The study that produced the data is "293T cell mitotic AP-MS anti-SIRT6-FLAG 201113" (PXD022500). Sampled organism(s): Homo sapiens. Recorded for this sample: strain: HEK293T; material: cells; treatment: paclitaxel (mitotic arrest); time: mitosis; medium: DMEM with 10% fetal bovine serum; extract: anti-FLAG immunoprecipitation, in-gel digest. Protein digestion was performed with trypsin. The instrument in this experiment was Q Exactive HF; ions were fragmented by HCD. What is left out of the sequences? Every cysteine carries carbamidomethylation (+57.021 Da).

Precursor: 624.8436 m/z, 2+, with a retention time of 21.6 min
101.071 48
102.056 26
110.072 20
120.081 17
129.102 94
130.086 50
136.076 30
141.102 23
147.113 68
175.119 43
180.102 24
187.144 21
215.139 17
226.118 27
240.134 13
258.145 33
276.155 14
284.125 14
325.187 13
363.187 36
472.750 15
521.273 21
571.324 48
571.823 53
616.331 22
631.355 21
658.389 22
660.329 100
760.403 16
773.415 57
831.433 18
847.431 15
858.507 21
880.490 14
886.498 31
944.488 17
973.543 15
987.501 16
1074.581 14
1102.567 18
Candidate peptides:
- RISTSDILSEK | 99%
PTMs: none
Molecular formula: C52H93N15O20
Mass error: +0.4 ppm
Cleavages seen: 5 of 10
Protein: Zinc finger C3H1 domain-containing protein (ZFC3H1, O60293)
Observed mass: 1247.673 Da
Residues the ladder does not order: R1-D6
Fragment ions:
660.33  b6
129.10  y1-H2O
147.11  y1
773.42  b7
130.09  y1-NH3
363.19  y3
258.15  y2-H2O
886.50  b8
102.06  E immonium
616.33  parent-NH3++
858.51  a8
1102.57  b10
276.16  y2
1074.58  a10